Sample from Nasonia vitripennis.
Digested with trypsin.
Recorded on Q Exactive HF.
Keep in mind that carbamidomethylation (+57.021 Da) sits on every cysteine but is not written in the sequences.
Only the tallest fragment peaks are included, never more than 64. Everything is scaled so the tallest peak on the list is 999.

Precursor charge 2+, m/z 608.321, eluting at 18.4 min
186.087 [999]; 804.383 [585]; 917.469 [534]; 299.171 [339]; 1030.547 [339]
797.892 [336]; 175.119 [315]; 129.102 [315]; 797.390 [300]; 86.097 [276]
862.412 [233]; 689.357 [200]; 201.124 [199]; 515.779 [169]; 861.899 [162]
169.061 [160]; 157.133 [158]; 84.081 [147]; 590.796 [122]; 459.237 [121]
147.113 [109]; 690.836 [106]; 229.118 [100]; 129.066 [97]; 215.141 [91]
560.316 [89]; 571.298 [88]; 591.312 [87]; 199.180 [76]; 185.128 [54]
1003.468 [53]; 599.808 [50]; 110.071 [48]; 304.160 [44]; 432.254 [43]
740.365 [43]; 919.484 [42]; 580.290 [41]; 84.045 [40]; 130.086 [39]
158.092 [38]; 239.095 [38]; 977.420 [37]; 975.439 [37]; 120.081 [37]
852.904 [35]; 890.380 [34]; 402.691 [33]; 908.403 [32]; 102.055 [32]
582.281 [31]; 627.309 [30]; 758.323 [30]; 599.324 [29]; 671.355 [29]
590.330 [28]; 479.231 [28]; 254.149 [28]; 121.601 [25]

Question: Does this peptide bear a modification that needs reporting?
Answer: No, there is none to report.

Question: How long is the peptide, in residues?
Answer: Number of residues: 10.

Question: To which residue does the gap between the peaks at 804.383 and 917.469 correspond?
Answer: A residue mass of 113.084, that of leucine or isoleucine (L/I), matches the observed gap of 113.086.

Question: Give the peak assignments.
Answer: 186.087 -> b2, 804.383 -> y6, 917.469 -> y7, 299.171 -> b3, 1030.547 -> y8, 175.119 -> y1, 86.097 -> L/I immonium, 689.357 -> y5, 201.124 -> internal LD-28, 515.779 -> y8^2+, 169.061 -> b2-17, 84.081 -> K-17 immonium, 459.237 -> y7^2+, 229.118 -> internal LD, 560.316 -> y4, 571.298 -> y9-17^2+, 599.808 -> prec-17^2+, 304.160 -> y2, 432.254 -> y3, 84.045 -> E-18 immonium, 158.092 -> a2, 402.691 -> y6^2+, 102.055 -> E immonium

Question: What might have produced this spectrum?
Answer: GQLLDEQKER
Reliability: confident
Runners-up: n/a

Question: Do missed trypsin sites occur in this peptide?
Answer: missed=1; after K8.

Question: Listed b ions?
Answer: b2 and b3.